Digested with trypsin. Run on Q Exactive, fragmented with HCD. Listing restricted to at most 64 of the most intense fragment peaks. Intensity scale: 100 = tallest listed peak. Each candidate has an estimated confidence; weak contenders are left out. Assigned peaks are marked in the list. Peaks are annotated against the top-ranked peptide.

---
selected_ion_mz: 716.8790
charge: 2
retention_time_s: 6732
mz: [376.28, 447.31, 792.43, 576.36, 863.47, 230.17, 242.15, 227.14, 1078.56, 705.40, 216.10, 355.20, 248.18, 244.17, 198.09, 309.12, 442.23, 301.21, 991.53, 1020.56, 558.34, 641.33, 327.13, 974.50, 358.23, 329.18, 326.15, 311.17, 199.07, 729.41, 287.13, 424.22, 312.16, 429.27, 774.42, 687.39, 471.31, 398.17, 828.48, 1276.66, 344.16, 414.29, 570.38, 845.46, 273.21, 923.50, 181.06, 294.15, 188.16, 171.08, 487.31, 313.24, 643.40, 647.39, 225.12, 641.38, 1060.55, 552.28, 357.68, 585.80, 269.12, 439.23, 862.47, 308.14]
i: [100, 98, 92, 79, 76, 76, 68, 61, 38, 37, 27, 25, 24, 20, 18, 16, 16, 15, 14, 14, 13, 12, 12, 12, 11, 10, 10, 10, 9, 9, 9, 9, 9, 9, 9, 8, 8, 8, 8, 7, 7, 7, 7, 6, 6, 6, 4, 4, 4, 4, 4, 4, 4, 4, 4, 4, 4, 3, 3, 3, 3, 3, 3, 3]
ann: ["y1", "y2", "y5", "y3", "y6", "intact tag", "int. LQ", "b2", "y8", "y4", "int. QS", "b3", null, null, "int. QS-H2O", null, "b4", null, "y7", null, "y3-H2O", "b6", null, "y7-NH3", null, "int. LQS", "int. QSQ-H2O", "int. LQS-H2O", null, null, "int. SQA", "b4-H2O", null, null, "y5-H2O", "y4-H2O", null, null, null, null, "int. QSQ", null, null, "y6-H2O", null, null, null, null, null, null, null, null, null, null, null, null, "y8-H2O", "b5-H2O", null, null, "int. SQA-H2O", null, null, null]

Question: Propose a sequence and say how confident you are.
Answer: [Acetyl]-ALQSQASEEAK[TMT6plex] - 0.99